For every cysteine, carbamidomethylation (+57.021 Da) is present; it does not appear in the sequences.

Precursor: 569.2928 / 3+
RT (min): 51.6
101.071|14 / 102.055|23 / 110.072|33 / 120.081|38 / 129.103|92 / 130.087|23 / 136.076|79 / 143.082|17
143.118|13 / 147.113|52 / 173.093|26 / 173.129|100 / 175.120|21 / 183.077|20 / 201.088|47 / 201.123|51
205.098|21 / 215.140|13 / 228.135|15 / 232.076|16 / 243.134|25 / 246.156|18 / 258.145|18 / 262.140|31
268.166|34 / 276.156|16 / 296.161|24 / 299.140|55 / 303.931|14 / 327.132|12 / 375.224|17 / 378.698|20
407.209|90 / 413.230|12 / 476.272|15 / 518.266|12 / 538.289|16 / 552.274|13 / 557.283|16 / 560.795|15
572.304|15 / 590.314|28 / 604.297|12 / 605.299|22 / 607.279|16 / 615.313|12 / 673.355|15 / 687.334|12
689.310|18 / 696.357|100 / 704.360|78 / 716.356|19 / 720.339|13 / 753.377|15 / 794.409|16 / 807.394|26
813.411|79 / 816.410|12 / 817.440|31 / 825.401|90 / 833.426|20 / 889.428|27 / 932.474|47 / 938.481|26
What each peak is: [(147.113, "y1"), (276.156, "y2"), (476.272, "y4"), (590.314, "y5"), (704.360, "y6"), (817.440, "y7"), (932.474, "y8"), (753.377, "y13 2+"), (201.123, "b2"), (572.304, "b5"), (673.355, "b6"), (889.428, "b8"), (129.103, "y1-H2O"), (130.087, "y1-NH3"), (258.145, "y2-H2O"), (687.334, "y6-NH3"), (378.698, "b7-H2O 2+"), (173.129, "a2"), (101.071, "immonium Q"), (102.055, "immonium E")]
Likeliest peptide: SLKDQTTDLNNSLEK (99%)
Modified residues: none | Monoisotopic mass: 1704.8530 Da | Precursor mass error: +2.1 ppm | Bonds covered: 10 of 14 | Source protein: Golgb1 protein (Golgb1, B2RWW2) | Organism: Mus musculus | Observed mass: 1704.857 Da

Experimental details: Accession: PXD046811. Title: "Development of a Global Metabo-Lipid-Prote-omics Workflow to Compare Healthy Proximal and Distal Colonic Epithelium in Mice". Sampled organism(s): Mus musculus. Sample conditions: genotype: wild type; health: healthy. The peptides come from proteins digested with trypsin. Acquisition details: instrument Q Exactive HF-X, fragmentation HCD.